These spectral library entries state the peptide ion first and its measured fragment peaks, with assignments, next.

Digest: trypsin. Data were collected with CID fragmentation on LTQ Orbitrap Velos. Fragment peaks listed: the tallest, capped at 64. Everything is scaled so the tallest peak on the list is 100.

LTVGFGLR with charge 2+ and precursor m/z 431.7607
142.12	9	?
152.11	5	?
169.13	2	?
175.12	5	y1
187.14	21	a2
197.13	5	b2-18
213.16	2	?
215.14	38	b2
221.13	24	?
233.16	2	?
235.09	2	?
249.12	16	?
251.18	3	?
260.20	2	?
261.16	4	?
263.09	2	?
288.20	10	y2
296.20	30	b3-18
320.92	3	?
324.69	16	y6(2+)
326.22	2	?
338.69	2	?
342.02	3	?
343.01	2	?
345.22	17	y3
353.22	2	b4-18
361.21	10	?
371.23	7	b4
375.72	2	?
380.21	2	?
388.72	2	?
397.23	2	?
401.29	6	?
410.24	6	?
414.25	2	?
415.25	6	?
417.55	2	?
420.22	3	?
420.47	2	?
421.75	3	?
422.76	32	p-18(2+)
442.24	2	?
443.20	2	?
451.27	3	?
466.77	4	?
488.28	2	?
492.29	13	y4
494.31	2	?
500.29	6	b5-18
518.30	6	b5
521.77	83	?
549.31	46	y5
556.28	4	?
559.32	5	?
593.34	7	?
598.39	2	?
601.37	8	?
648.38	100	y6
669.37	2	?
670.39	2	b7-18
717.37	3	?
721.40	7	?
749.43	5	y7
759.41	8	?
Assignment confidence: very high

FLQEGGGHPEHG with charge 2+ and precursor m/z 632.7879
213.10	9	y2
233.16	20	a2
258.11	9	int QE
261.16	12	b2
272.17	4	?
352.12	4	?
364.16	4	int HPE
389.22	23	b3
408.24	6	?
421.18	11	y4-18
422.22	4	?
436.23	20	?
439.19	100	y4
456.69	4	?
482.28	8	?
484.70	7	?
490.27	4	a4
493.71	46	y10-18(2+)
494.20	94	y10-17(2+)
501.23	4	b4-17
502.71	69	y10(2+)
518.26	24	b4
521.21	5	?
542.28	14	?
546.25	8	?
558.24	4	y5-18
559.25	25	y11(2+)
561.31	15	?
562.30	5	?
562.63	6	?
569.38	24	?
575.28	7	b5
576.25	7	y5
581.27	8	?
590.31	4	?
595.27	67	b11(2+)
598.31	4	?
599.32	8	?
610.38	6	?
612.82	6	?
613.37	8	?
614.29	8	b6-18
615.26	15	y6-18
616.32	11	?
621.82	48	?
623.78	14	p-18(2+)
689.32	5	b7
690.29	26	y7
725.41	6	?
747.32	80	y8
749.90	4	?
798.39	7	a8
826.38	87	b8
830.92	5	?
832.44	34	?
842.94	4	?
846.44	4	?
858.34	6	y9-18
876.36	55	y9
887.45	4	?
909.52	4	?
987.39	15	y10-17
1004.42	24	y10
1052.48	12	b10
Assignment confidence: very high

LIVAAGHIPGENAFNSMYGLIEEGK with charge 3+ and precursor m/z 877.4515
444.21	13	y4-18
462.22	63	y4
575.30	41	y5
613.35	13	?
622.34	54	b13(2+)
643.34	16	?
688.40	16	y6
694.33	18	y12(2+)
695.88	32	b14(2+)
696.38	34	b14(2+) isotope
700.37	12	?
716.73	12	?
721.91	12	?
745.41	100	y7
752.90	48	b15(2+)
756.89	12	?
757.39	13	?
775.48	26	b8
787.41	19	b16-18(2+)
792.41	14	?
792.90	14	?
796.41	67	b16(2+)
815.40	24	?
816.39	16	?
830.39	19	?
848.43	15	?
852.93	34	b17-18(2+)
853.43	49	b17-17(2+)
858.44	15	?
859.40	13	?
859.52	14	?
861.93	52	b17(2+)
863.46	14	?
864.11	12	?
905.97	19	?
906.48	25	?
908.47	99	y8
928.42	16	y17(2+)
934.95	26	b18-17(2+)
943.47	70	b18(2+)
960.54	14	?
963.49	12	?
963.97	13	?
971.47	22	?
972.48	33	?
1020.03	17	?
1020.50	18	?
1028.52	53	b20(2+)
1039.51	22	y9
1043.51	12	?
1076.56	18	b21-17(2+)
1085.06	76	b21(2+)
1116.04	16	?
1118.52	20	?
1126.55	31	y10
1149.59	46	b22(2+)
1176.61	13	?
1177.12	39	?
1189.56	17	?
1194.62	22	?
1195.10	23	?
1214.11	35	b23(2+)
1240.58	37	y11
1242.60	21	b24(2+)
Assignment confidence: high

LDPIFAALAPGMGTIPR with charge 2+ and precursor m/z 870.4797
272.17	4	y2
385.25	2	y3
500.28	2	int PIFAA
543.33	5	y5
546.27	5	?
586.32	3	b5
613.37	3	int PIFAAL
657.36	8	b6
674.37	2	y6
684.41	4	?
728.40	16	b7
756.42	9	y15(2+)
781.77	2	?
797.50	4	?
799.43	7	?
810.43	4	y8-18
817.45	2	?
821.64	2	?
821.89	3	?
828.44	100	y8
841.48	40	b8
848.44	2	?
851.42	2	?
856.46	2	?
881.47	2	y9-18
899.48	43	y9
912.52	77	b9
919.46	4	?
945.78	5	?
946.12	4	?
946.46	5	?
1009.53	2	?
1010.05	2	?
1012.56	12	y10
1019.15	4	?
1019.49	7	?
1019.83	4	?
1033.86	2	?
1057.05	13	?
1062.17	3	?
1062.50	3	?
1062.84	3	?
1068.06	2	?
1083.60	7	y11
1107.55	2	?
1117.11	2	?
1121.11	2	?
1131.58	2	?
1133.08	2	?
1154.64	4	y12
1155.63	5	y12 isotope
1156.11	3	?
1167.12	2	?
1167.64	2	?
1190.66	3	?
1197.64	2	b12
1198.62	2	?
1301.71	2	y13
1302.72	2	y13 isotope
1355.71	2	b14
1450.79	2	b15-18
1451.73	3	?
1468.78	7	b15
1470.78	2	?
Assignment confidence: very high

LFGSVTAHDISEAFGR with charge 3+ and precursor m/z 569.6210
185.16	2	?
213.16	3	?
232.14	1	y2
233.16	17	a2
261.16	11	b2
318.18	1	b3
333.66	2	y6(2+)
379.21	5	y3
405.21	1	b4
450.24	5	y4
486.27	1	b5-18
504.28	2	b5
507.27	6	?
512.27	2	b10-18(2+)
521.27	5	b10(2+)
531.93	1	y15(3+)
549.42	1	?
551.77	2	y10(2+)
555.30	1	?
555.78	1	b11-18(2+)
557.61	2	?
579.29	3	y5
602.29	8	y11(2+)
620.30	1	b12-18(2+)
629.31	2	b12(2+)
631.35	1	?
636.00	1	?
651.83	6	y12(2+)
655.82	1	b13-18(2+)
664.83	4	b13(2+)
666.32	9	y6
673.69	5	?
679.85	4	?
695.34	4	y13(2+)
714.85	6	y14-18(2+)
723.85	100	y14(2+)
738.36	1	b14(2+)
745.37	28	?
748.92	6	?
758.94	1	?
788.38	1	y15-18(2+)
794.90	1	?
795.41	1	b8-18
797.39	11	y15(2+)
802.38	2	?
Assignment confidence: very high

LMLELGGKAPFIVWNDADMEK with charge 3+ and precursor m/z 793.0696
358.21	5	b3
407.19	10	y3
425.26	8	?
487.26	12	b4
496.19	6	y8-17(2+)
504.71	29	y8(2+)
522.22	15	y4
554.24	28	y9(2+)
579.33	9	b11(2+)
593.26	11	y5
600.34	24	b5
619.88	5	?
621.87	11	?
628.86	10	?
635.86	59	b12(2+)
657.36	10	b6
671.40	13	?
673.36	4	?
685.40	100	b13(2+)
708.28	30	y6
729.41	6	?
732.84	12	y12(2+)
733.35	12	y12(2+) isotope
764.45	6	?
768.35	6	?
778.44	54	b14(2+)
805.31	5	y7-17
811.08	4	?
822.33	72	y7
835.46	13	b15(2+)
835.96	17	b15(2+) isotope
842.49	8	?
843.48	5	?
853.44	5	?
860.92	16	y15(2+)
881.42	4	?
889.43	39	y16(2+)
892.97	9	b16(2+)
913.51	14	b9
928.49	9	b17(2+)
928.99	14	b17(2+) isotope
930.46	4	?
945.97	11	y17(2+)
946.47	17	y17(2+) isotope
947.49	4	?
977.47	5	?
978.50	4	?
986.01	11	b18(2+)
986.51	14	b18(2+) isotope
990.53	5	?
991.39	9	y8-17
1008.41	97	y8
1010.39	17	?
1011.00	6	?
1011.53	6	?
1051.53	11	b19(2+)
1067.04	16	y19(2+)
1107.48	31	y9
1116.05	30	b20(2+)
1157.64	11	b11
1160.56	7	?
1270.72	16	b12
1369.79	13	b13
1371.77	5	?
Assignment confidence: very high